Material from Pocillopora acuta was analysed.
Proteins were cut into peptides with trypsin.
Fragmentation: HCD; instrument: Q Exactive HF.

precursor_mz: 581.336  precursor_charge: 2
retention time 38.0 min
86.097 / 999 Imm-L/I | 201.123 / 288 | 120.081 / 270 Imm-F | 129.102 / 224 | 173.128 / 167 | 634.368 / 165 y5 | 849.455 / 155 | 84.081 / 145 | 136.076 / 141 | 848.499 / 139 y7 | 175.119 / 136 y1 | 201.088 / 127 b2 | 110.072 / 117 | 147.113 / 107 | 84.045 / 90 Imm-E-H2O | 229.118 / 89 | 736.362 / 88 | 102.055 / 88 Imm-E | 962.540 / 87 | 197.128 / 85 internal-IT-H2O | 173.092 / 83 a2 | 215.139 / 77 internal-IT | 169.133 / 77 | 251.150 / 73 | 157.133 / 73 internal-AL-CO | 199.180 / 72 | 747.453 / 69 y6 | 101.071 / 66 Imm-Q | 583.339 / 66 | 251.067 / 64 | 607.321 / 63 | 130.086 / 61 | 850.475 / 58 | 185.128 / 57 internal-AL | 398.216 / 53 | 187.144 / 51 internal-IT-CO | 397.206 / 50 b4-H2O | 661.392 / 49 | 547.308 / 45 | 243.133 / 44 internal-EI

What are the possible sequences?
AEITIFALQR
Reliability: 99%
Competing matches: none

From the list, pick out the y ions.
y1, y5, y6 and y7.